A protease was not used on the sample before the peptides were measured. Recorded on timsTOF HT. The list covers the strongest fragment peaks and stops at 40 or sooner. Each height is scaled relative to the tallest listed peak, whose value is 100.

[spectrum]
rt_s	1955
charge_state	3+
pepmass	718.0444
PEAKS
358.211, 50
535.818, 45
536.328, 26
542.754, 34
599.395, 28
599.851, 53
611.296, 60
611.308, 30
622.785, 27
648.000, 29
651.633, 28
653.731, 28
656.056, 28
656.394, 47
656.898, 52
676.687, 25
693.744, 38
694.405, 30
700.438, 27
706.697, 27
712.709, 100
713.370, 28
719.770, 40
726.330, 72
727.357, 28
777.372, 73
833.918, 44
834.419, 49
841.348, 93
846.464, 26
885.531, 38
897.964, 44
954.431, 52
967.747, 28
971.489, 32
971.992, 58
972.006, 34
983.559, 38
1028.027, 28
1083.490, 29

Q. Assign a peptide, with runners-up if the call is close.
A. PLFKLTGQGKQIDDAMRSF 99%

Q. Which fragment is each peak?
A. 611.296 (y5), 726.330 (y6), 841.348 (y7), 954.431 (y8), 777.372 (y14++), 833.918 (y15++), 897.964 (y16++), 971.489 (y17++), 648.000 (y17+++), 1028.027 (y18++), 358.211 (b3), 599.395 (b5), 700.438 (b6), 885.531 (b8), 535.818 (b10++), 599.851 (b11++), 656.394 (b12++), 656.898 (b12++ M+1), 834.419 (y15++ M+1), 971.992 (y17++ M+1)